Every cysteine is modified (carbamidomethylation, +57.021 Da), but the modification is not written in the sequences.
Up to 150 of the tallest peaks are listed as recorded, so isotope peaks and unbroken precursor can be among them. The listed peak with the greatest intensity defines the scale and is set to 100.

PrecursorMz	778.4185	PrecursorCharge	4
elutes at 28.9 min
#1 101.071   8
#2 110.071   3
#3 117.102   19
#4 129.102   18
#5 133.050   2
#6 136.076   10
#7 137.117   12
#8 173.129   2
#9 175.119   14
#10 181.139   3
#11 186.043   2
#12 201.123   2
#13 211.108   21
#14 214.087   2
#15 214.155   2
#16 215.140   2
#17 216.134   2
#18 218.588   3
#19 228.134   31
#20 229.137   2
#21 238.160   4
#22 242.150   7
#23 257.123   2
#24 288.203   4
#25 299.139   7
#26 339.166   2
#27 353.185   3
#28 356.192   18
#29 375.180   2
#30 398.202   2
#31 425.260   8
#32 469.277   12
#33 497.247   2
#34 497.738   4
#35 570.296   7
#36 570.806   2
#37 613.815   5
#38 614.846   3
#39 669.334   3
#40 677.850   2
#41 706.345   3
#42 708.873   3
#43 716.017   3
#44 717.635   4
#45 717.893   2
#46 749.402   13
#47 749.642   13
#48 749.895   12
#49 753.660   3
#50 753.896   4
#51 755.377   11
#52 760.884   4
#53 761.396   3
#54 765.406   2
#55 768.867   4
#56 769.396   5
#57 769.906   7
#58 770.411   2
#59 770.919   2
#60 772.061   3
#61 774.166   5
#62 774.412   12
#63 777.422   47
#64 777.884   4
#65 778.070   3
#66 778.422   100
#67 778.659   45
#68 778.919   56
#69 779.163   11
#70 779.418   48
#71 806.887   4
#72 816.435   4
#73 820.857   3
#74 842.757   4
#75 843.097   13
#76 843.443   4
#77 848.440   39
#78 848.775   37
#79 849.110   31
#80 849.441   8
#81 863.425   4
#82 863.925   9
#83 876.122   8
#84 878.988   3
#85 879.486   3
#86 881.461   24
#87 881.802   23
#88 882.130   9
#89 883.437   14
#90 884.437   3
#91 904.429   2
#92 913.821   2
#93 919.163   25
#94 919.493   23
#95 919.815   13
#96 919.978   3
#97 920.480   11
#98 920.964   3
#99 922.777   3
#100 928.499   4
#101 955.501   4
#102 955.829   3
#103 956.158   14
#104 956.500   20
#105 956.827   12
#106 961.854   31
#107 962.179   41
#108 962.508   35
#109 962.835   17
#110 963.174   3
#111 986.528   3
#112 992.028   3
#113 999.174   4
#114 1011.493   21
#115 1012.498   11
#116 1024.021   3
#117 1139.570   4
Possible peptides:
1. VQQLVPKRDHALLEEQSKQQSNEHLR (99%)
Modifications: none
Molecular formula: C132H220N44O43
Calculated monoisotopic mass: 3109.6381 Da
Error: +2.2 ppm
Explained intensity: 41%
Backbone bonds with an ion: 18 of 25
Organism: Homo sapiens
Order not fixed by the main ion series: V1-Q2, P6-D9, S21-E23
Assigned peaks: 101.071 = imm. Q; 110.071 = imm. H; 175.119 = y1; 211.108 = b2-17; 214.155 = int QL-28; 216.134 = int SK; 228.134 = b2; 229.137 = b2 13C; 242.150 = int QL; 257.123 = int QQ; 288.203 = y2; 339.166 = b3-17; 356.192 = b3; 425.260 = y3; 469.277 = b4; 497.247 = y8-18(2+); 497.738 = y8-17(2+); 570.296 = y9(2+); 613.815 = y10(2+); 669.334 = y11-17(2+); 677.850 = y11(2+); 755.377 = y6; 774.166 = prec-17(4+); 774.412 = prec-17(4+) 13C; 806.887 = y13(2+); 848.440 = y21(3+); 848.775 = y21(3+) 13C; 849.110 = y21(3+) 13C2; 849.441 = y21(3+) 13C3; 863.425 = y14(2+); 878.988 = b15(2+); 879.486 = b15(2+) 13C; 881.461 = y22(3+); 881.802 = y22(3+) 13C; 882.130 = y22(3+) 13C2; 883.437 = y7; 884.437 = y7 13C; 919.163 = y23(3+); 919.493 = y23(3+) 13C; 919.978 = y15(2+); 955.501 = y16(2+); 961.854 = y24(3+); 986.528 = b17(2+); 1011.493 = y8; 1012.498 = y8 13C; 1024.021 = y17(2+)

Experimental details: Derived from Homo sapiens. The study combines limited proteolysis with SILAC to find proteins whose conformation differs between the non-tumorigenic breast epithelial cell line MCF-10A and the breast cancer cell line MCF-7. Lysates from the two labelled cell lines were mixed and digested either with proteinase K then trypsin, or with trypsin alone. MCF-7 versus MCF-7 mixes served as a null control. Conditions of this sample: strain: MCF-7; material: cell lysate; method: SILAC, Q Exactive; silac pair: MCF-7 vs MCF-7 control. The protein sample was treated with trypsin for digestion. Fragmentation technique: HCD.